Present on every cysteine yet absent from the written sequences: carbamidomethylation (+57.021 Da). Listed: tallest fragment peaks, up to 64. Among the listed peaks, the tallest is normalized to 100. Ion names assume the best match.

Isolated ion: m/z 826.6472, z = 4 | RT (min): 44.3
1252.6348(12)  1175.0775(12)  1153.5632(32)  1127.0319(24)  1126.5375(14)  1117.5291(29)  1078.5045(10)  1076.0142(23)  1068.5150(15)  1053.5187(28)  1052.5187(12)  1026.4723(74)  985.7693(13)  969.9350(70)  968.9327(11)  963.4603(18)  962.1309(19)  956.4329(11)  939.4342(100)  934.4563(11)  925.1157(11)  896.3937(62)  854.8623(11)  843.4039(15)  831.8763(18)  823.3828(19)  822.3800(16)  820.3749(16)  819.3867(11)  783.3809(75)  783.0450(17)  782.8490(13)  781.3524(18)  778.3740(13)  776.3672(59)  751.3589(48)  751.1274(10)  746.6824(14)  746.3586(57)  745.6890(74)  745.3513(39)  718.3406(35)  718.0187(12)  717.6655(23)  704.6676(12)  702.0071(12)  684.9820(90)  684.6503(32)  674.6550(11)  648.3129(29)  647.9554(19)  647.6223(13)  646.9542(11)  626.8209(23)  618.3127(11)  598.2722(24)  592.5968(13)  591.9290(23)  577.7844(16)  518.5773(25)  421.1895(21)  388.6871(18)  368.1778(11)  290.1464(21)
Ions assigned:
939.4342: y7
1026.4723: b20²⁺
969.9350: b19²⁺
896.3937: b18²⁺
776.3672: y6
751.3589: b22³⁺
1153.5632: y9
684.6503: b20³⁺
648.3129: y5
1117.5291: b22-H2O²⁺
1127.0319: b22²⁺+i
626.8209: y10²⁺
1076.0142: b21²⁺
717.6655: b21³⁺
290.1464: y2
421.1895: y3
388.6871: y6²⁺
831.8763: b17²⁺
781.3524: b16²⁺
822.3800: precursor-NH3⁴⁺
843.4039: b24³⁺
1126.5375: b22²⁺
778.3740: b8-H2O
1052.5187: y8
1252.6348: y10
646.9542: b19³⁺
618.3127: y10-NH3²⁺
368.1778: b3
Proposed peptide: MVHAVNSGHPGGSLGCTEFLVTLYQNIMDR
Assignment confidence: fairly high, 90%
Chemical formula: C142H223N41O44S3
Backbone bonds with an ion: 13 of 29
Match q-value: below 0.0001
Precursor neutral mass: 3302.560 Da
Order not shown by the fragments: M1-H3, A4-C16, N26-I27, D29-R30

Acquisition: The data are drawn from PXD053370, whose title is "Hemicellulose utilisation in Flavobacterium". Derived from Flavobacterium sp. F52. The sample: material: whole cells; medium: minimal A medium with glucose. For digestion, trypsin was used. Spectra were acquired on Orbitrap Fusion.